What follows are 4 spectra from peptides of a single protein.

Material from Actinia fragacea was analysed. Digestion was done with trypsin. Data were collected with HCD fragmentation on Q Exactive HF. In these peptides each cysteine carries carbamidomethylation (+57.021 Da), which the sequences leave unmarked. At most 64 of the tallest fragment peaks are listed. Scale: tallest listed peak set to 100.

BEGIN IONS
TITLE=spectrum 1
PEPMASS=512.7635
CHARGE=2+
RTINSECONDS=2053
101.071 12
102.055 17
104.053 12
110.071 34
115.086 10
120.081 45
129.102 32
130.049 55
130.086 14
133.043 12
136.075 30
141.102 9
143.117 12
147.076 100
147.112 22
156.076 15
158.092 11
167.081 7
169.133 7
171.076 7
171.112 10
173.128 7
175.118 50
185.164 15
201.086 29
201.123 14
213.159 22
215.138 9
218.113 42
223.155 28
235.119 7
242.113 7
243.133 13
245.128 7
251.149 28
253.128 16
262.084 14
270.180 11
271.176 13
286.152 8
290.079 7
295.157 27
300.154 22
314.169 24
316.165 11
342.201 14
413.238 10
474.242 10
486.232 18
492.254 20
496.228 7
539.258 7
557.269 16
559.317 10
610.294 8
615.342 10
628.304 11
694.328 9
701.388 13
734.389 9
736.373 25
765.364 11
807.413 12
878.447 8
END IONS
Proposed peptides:
1. HIPGSPFAAQ (prob. 99%)
Fragment matches:
y1 147.08
y1-NH3 130.05
Imm-F 120.08
y2 218.11
Imm-H 110.07
y2-NH3 201.09
b2 251.15
a2 223.16
b6²⁺ 295.16
b7 736.37
b5 492.25
int PGSPF 486.23
int PGSPFA 557.27
Imm-Q 101.07
b8 807.41
int PFA 316.17
b5-H2O 474.24
b6-H2O²⁺ 286.15
b9 878.45
int PF 245.13
int PGS 242.11

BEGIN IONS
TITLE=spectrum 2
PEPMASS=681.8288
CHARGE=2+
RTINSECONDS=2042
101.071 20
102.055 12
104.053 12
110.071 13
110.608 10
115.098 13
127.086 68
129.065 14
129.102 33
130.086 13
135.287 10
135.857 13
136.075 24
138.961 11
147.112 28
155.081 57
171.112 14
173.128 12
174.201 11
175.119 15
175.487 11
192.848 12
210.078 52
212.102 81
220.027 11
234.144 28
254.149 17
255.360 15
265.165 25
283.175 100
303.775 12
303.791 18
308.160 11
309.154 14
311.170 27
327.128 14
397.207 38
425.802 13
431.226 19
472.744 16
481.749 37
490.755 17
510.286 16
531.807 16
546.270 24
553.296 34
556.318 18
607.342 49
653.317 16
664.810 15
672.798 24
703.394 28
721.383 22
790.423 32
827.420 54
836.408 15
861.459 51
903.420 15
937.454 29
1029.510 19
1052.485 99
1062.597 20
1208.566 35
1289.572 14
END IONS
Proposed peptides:
1. GPGVDTDNPLYSK (prob. 99%)
Fragment matches:
a4 283.18
y9 1052.49
b3 212.10
a2 127.09
b2 155.08
y5 607.34
y3 397.21
y11 1208.57
y1-H2O 129.10
y8 937.45
y1 147.11
y2 234.14
b4 311.17
Imm-Y 136.08
y6 721.38
int PGV 254.15
y12²⁺ 653.32
y4 510.29
y7 836.41
int DNP 327.13
y1-NH3 130.09

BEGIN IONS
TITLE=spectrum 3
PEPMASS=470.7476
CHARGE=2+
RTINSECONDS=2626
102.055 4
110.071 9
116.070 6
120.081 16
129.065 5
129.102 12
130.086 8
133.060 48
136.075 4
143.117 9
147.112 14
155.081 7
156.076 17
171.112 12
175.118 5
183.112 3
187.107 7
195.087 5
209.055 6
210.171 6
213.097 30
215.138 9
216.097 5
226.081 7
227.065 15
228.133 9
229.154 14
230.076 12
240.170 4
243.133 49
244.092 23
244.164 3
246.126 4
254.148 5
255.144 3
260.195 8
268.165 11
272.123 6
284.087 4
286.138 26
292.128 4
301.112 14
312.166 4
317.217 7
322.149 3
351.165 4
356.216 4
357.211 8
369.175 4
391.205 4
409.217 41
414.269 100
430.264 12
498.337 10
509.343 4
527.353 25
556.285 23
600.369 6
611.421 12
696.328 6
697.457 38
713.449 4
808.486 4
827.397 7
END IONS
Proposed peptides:
1. LGDVFPVGH (prob. 99%)
Fragment matches:
y4 409.22
y2 213.10
b3 286.14
y5 556.29
y1 156.08
Imm-F 120.08
b2 171.11
Imm-H 110.07
a2 143.12
y8 827.40
int GDV 272.12
y2-H2O 195.09
int PVG 254.15
y3 312.17
y4-H2O 391.21

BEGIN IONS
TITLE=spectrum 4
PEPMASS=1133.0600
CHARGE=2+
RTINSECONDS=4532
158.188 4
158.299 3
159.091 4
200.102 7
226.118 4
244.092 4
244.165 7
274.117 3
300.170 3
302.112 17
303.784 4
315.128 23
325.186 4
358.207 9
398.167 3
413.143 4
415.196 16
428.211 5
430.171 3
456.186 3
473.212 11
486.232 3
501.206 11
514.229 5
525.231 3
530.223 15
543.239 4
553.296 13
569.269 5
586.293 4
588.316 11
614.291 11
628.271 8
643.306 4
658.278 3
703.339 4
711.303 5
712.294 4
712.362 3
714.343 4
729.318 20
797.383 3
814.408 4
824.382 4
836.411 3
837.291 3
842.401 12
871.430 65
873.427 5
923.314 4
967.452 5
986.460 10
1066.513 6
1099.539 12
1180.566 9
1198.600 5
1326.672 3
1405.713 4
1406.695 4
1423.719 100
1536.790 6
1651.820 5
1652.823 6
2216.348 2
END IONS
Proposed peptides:
1. AQDWLDIPQVLDPADMVNPK (prob. 99%)
Fragment matches:
y13 1423.72
y8 871.43
b3 315.13
b6 729.32
int DW 302.11
int DWL 415.20
int DWLD 530.22
int PQVLD 553.30
b7 842.40
y10 1099.54
b5 614.29
y5 588.32
a4 473.21
b4 501.21
y9 986.46
y3 358.21
int PADMVN 628.27
y2 244.17
b2 200.10
y15 13C 1652.82
y14 1536.79
y15 1651.82
b6-H2O 711.30
y11 1198.60
int PADMV 514.23
a5 586.29
int PQV 325.19
a7 814.41
int QD 244.09
y13-NH3 1406.70
y6 703.34
int PQ 226.12
y13-H2O 1405.71
Imm-W 159.09
b7-H2O 824.38
b6-NH3 712.29
int DW-CO 274.12
int WL 300.17
int QDW 430.17
y13²⁺ 712.36
y12 1326.67

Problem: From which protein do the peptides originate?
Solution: Filamin-A-like (LOC116305872, A0A6P8IWE9, Actinia tenebrosa).